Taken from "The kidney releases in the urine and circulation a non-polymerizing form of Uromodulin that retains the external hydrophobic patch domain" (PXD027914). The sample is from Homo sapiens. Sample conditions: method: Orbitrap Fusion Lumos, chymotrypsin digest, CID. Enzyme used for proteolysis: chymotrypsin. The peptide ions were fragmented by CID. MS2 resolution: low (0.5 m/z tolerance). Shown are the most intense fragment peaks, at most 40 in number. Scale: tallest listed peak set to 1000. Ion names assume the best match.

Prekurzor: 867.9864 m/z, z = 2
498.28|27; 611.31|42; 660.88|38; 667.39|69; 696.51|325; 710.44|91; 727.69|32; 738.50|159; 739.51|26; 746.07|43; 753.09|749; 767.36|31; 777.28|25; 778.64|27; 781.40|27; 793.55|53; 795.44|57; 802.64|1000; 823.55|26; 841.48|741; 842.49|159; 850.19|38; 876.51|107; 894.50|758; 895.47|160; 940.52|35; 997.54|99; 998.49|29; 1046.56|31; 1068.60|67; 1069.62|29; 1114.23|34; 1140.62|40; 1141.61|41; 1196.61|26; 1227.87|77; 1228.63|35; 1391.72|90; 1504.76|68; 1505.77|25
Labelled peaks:
* 667.39 = b8+
* 710.44 = a9+
* 738.50 = b9+
* 739.51 = b9+ M+1
* 767.36 = a10+
* 795.44 = b10+
* 823.55 = y8-H2O+
* 841.48 = y8+
* 842.49 = y8+ M+1
* 876.51 = b11-H2O+
* 894.50 = b11+
* 895.47 = b11+ M+1
* 940.52 = y9+
* 997.54 = y10+
* 998.49 = y10+ M+1
* 1068.60 = y11+
* 1069.62 = y11+ M+1
* 1196.61 = y13+
* 1391.72 = b16+
* 1504.76 = b17+
* 1505.77 = b17+ M+1
Leading candidate: LSPGLAGAAGVPAEEAIVL, probable, 90%
Modifications: none
Precursor mass error: +1.1 ppm
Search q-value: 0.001
Observed mass: 1733.958 Da
Order not fixed by the main ion series: L1-A6, G7-A8, P12-A16, V18-L19